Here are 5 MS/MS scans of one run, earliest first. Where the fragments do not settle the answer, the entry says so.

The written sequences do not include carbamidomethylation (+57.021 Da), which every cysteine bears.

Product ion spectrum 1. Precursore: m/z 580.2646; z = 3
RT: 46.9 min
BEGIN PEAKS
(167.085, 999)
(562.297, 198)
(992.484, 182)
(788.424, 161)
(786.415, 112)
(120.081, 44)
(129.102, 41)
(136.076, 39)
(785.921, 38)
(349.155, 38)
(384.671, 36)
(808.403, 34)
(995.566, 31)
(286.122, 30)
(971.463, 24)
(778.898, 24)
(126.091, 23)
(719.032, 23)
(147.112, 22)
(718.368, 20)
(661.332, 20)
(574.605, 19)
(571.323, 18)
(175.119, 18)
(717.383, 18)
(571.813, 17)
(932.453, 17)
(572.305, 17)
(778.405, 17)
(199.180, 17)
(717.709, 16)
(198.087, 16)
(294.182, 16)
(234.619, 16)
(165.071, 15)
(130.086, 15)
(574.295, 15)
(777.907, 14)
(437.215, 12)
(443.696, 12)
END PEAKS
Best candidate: [Formyl]-RSSHSNAYFYGFFK, probability 30%; or none of these, probability 70%
Ions assigned:
BEGIN PEAKS
(167.085, 999) n/a
(562.297, 198) n/a
(992.484, 182) n/a
(788.424, 161) n/a
(786.415, 112) n/a
(120.081, 44) immonium F
(129.102, 41) y_1-H2O
(136.076, 39) immonium Y
(785.921, 38) n/a
(349.155, 38) b_6²⁺
(384.671, 36) b_7²⁺
(808.403, 34) y_6
(995.566, 31) n/a
(286.122, 30) n/a
(971.463, 24) y_7
(778.898, 24) n/a
(126.091, 23) n/a
(719.032, 23) n/a
(147.112, 22) y_1
(718.368, 20) n/a
(661.332, 20) y_5
(574.605, 19) n/a
(571.323, 18) n/a
(175.119, 18) n/a
(717.383, 18) n/a
(571.813, 17) n/a
(932.453, 17) n/a
(572.305, 17) n/a
(778.405, 17) n/a
(199.180, 17) n/a
(717.709, 16) n/a
(198.087, 16) n/a
(294.182, 16) y_2
(234.619, 16) n/a
(165.071, 15) n/a
(130.086, 15) y_1-NH3
(574.295, 15) n/a
(777.907, 14) n/a
(437.215, 12) n/a
(443.696, 12) n/a
END PEAKS

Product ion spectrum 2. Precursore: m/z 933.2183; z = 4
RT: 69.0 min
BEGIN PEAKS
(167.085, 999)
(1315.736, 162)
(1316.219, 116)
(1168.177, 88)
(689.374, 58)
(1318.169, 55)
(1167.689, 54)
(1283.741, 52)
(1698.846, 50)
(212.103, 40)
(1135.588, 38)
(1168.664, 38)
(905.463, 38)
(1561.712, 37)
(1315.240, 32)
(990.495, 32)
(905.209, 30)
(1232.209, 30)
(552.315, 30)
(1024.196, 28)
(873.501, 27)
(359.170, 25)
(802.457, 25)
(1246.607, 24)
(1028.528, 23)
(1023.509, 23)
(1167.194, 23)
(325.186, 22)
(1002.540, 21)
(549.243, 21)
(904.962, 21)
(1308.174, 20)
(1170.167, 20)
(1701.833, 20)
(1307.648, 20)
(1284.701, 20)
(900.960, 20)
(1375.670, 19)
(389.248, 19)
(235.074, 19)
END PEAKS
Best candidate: IPNFW[Trp->Kynurenin]VTTFVNHPQVSALLGEEDEEALHYLTR, probability 30%; or none of these, probability 70%
Ions assigned:
BEGIN PEAKS
(167.085, 999) n/a
(1315.736, 162) n/a
(1316.219, 116) n/a
(1168.177, 88) n/a
(689.374, 58) y_5
(1318.169, 55) n/a
(1167.689, 54) n/a
(1283.741, 52) n/a
(1698.846, 50) n/a
(212.103, 40) n/a
(1135.588, 38) y_20²⁺
(1168.664, 38) n/a
(905.463, 38) n/a
(1561.712, 37) y_13
(1315.240, 32) n/a
(990.495, 32) y_26³⁺
(905.209, 30) n/a
(1232.209, 30) n/a
(552.315, 30) y_4
(1024.196, 28) n/a
(873.501, 27) y_7
(359.170, 25) n/a
(802.457, 25) y_6
(1246.607, 24) y_10
(1028.528, 23) b_18²⁺
(1023.509, 23) y_27³⁺
(1167.194, 23) n/a
(325.186, 22) b_3
(1002.540, 21) y_8
(549.243, 21) n/a
(904.962, 21) n/a
(1308.174, 20) n/a
(1170.167, 20) n/a
(1701.833, 20) n/a
(1307.648, 20) n/a
(1284.701, 20) n/a
(900.960, 20) n/a
(1375.670, 19) y_11
(389.248, 19) y_3
(235.074, 19) n/a
END PEAKS

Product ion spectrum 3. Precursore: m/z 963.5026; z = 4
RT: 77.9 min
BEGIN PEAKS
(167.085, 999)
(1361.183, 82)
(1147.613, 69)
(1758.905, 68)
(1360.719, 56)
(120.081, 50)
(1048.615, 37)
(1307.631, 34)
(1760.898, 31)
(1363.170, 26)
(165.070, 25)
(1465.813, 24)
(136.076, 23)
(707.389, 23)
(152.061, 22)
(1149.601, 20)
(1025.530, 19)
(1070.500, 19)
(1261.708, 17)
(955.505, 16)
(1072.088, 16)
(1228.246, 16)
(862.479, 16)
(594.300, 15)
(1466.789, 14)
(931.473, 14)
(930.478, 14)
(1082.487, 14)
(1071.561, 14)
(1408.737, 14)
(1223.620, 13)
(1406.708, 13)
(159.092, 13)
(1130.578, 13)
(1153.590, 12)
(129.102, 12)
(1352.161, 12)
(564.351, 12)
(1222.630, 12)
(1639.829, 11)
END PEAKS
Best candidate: LSDYKGKYVVLFFYPLDFTFVCPTEIIAFSNR via the M+1 peak, probability 60%; or none of these, probability 40%
Ions assigned:
BEGIN PEAKS
(167.085, 999) n/a
(1361.183, 82) n/a
(1147.613, 69) y_10
(1758.905, 68) y_29-H2O²⁺
(1360.719, 56) n/a
(120.081, 50) immonium F
(1048.615, 37) n/a
(1307.631, 34) y_11
(1760.898, 31) n/a
(1363.170, 26) n/a
(165.070, 25) n/a
(1465.813, 24) n/a
(136.076, 23) immonium Y
(707.389, 23) y_6
(152.061, 22) n/a
(1149.601, 20) n/a
(1025.530, 19) n/a
(1070.500, 19) n/a
(1261.708, 17) n/a
(955.505, 16) b_8
(1072.088, 16) n/a
(1228.246, 16) n/a
(862.479, 16) n/a
(594.300, 15) y_5
(1466.789, 14) n/a
(931.473, 14) n/a
(930.478, 14) n/a
(1082.487, 14) n/a
(1071.561, 14) n/a
(1408.737, 14) n/a
(1223.620, 13) n/a
(1406.708, 13) y_12
(159.092, 13) n/a
(1130.578, 13) y_10-NH3
(1153.590, 12) n/a
(129.102, 12) n/a
(1352.161, 12) b_22²⁺
(564.351, 12) n/a
(1222.630, 12) b_20²⁺
(1639.829, 11) n/a
END PEAKS

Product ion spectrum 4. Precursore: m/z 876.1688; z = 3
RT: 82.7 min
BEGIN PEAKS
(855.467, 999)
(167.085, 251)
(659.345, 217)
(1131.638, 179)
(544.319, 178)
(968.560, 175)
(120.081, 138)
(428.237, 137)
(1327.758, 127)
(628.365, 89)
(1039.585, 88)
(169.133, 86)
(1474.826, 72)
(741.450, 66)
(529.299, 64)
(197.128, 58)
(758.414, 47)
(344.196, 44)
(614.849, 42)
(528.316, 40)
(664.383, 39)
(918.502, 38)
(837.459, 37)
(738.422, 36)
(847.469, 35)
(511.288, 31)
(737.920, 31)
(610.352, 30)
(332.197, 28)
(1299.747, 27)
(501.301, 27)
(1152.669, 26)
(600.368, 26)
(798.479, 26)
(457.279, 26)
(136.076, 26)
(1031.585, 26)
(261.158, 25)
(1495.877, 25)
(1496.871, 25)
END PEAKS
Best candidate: SGLTGLVIGGLYPVFLAIPVN[Deamidated]GGLAAR, probability 99%
Monoisotopic mass: 2625.4894 Da
Source protein: Transmembrane protein 126A (TMEM126A, Q9H061)
Ions assigned:
BEGIN PEAKS
(855.467, 999) y_9
(167.085, 251) n/a
(659.345, 217) y_7
(1131.638, 179) b_12
(544.319, 178) y_6
(968.560, 175) n/a
(120.081, 138) immonium F
(428.237, 137) y_9²⁺
(1327.758, 127) b_14
(628.365, 89) b_7
(1039.585, 88) y_11
(169.133, 86) int PV-CO
(1474.826, 72) b_15
(741.450, 66) b_8
(529.299, 64) b_6
(197.128, 58) int PV
(758.414, 47) y_8
(344.196, 44) int PVF
(614.849, 42) n/a
(528.316, 40) int PVFLA
(664.383, 39) n/a
(918.502, 38) n/a
(837.459, 37) n/a
(738.422, 36) n/a
(847.469, 35) n/a
(511.288, 31) b_6-H2O
(737.920, 31) n/a
(610.352, 30) b_7-H2O
(332.197, 28) int FLA
(1299.747, 27) y_13
(501.301, 27) a_6
(1152.669, 26) y_12
(600.368, 26) a_7
(798.479, 26) n/a
(457.279, 26) int PVFL
(136.076, 26) immonium Y
(1031.585, 26) n/a
(261.158, 25) int FL
(1495.877, 25) n/a
(1496.871, 25) n/a
END PEAKS

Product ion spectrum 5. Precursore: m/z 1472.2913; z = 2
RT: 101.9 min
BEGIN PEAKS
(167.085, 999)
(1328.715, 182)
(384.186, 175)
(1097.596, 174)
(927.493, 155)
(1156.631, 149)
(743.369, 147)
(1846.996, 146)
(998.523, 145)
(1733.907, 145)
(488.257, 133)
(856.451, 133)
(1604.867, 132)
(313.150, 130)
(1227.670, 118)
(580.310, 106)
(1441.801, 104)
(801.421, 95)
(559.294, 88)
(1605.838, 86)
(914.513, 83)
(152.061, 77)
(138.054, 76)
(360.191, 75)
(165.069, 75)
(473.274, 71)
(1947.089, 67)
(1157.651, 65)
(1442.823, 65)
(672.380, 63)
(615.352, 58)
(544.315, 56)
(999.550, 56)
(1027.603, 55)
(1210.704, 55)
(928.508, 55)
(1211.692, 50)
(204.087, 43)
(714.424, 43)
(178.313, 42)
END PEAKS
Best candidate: [Formyl]-VGAGAPVYLAAVLEYLTAEILELAGNAAR, probability 90%
Monoisotopic mass: 2942.5753 Da
Ions assigned:
BEGIN PEAKS
(167.085, 999) n/a
(1328.715, 182) y_13
(384.186, 175) b_5
(1097.596, 174) b_12
(927.493, 155) b_10
(1156.631, 149) y_11
(743.369, 147) b_8
(1846.996, 146) y_17
(998.523, 145) b_11
(1733.907, 145) y_16
(488.257, 133) y_5
(856.451, 133) b_9
(1604.867, 132) y_15
(313.150, 130) b_4
(1227.670, 118) y_12
(580.310, 106) b_7
(1441.801, 104) y_14
(801.421, 95) y_8
(559.294, 88) y_6
(1605.838, 86) n/a
(914.513, 83) y_9
(152.061, 77) n/a
(138.054, 76) n/a
(360.191, 75) int PVY
(165.069, 75) n/a
(473.274, 71) int PVYL
(1947.089, 67) n/a
(1157.651, 65) n/a
(1442.823, 65) n/a
(672.380, 63) y_7
(615.352, 58) int PVYLAA
(544.315, 56) int PVYLA
(999.550, 56) n/a
(1027.603, 55) y_10
(1210.704, 55) n/a
(928.508, 55) n/a
(1211.692, 50) n/a
(204.087, 43) n/a
(714.424, 43) n/a
(178.313, 42) n/a
END PEAKS

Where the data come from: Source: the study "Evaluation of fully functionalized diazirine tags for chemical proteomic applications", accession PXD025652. Sampled organism(s): Homo sapiens. Protein digestion was performed with trypsin. Acquired on Orbitrap Fusion Lumos with HCD.